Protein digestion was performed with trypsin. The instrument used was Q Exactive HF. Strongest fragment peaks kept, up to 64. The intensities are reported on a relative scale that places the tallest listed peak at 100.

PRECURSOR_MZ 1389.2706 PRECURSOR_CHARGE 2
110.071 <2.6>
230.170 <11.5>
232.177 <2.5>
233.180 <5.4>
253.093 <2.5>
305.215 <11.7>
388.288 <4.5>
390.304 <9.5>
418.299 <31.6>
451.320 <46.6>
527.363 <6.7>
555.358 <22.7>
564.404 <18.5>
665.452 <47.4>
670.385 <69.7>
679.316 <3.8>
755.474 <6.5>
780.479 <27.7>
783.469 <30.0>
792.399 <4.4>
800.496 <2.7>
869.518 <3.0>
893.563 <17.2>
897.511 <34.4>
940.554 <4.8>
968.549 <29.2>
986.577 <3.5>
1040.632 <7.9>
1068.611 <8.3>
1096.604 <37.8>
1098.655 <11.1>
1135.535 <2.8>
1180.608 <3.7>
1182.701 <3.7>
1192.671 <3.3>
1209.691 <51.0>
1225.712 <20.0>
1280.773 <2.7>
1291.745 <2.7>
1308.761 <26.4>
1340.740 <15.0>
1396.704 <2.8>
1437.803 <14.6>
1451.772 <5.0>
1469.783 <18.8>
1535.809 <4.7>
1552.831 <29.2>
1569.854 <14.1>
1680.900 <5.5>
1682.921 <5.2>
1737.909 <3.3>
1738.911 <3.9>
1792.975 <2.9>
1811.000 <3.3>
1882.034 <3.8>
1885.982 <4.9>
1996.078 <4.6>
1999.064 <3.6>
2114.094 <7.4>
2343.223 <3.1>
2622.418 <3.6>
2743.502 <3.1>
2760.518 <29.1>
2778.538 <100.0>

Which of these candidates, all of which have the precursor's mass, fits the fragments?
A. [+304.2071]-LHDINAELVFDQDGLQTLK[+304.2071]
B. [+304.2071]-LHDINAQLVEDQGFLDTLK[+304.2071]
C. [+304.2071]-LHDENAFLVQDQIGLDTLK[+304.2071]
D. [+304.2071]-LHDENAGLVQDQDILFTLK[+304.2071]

Selected: B, [+304.2071]-LHDINAQLVEDQGFLDTLK[+304.2071]. For the b and y ions, the match counts are 10 for A, 22 for B, 10 for C and 8 for D.

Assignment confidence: secure
Matched peaks: {"110.071": "immonium H", "253.093": "internal-HD", "305.215": "tag ion", "390.304": "a1", "418.299": "b1", "451.320": "y1", "527.363": "a2", "555.358": "b2", "564.404": "y2", "665.452": "y3", "670.385": "b3", "755.474": "a4", "780.479": "y4", "783.469": "b4", "869.518": "a5", "893.563": "y5", "897.511": "b5", "940.554": "a6", "968.549": "b6", "1040.632": "y6", "1068.611": "a7", "1096.604": "b7", "1192.671": "b8-NH3", "1209.691": "b8", "1225.712": "y8", "1280.773": "a9", "1291.745": "b9-NH3", "1308.761": "b9", "1340.740": "y9", "1437.803": "b10", "1451.772": "y10-H2O", "1469.783": "y10", "1535.809": "b11-NH3", "1552.831": "b11", "1680.900": "b12", "1737.909": "b13", "1738.911": "b13+i", "1792.975": "y13-NH3", "2343.223": "y18-NH3"}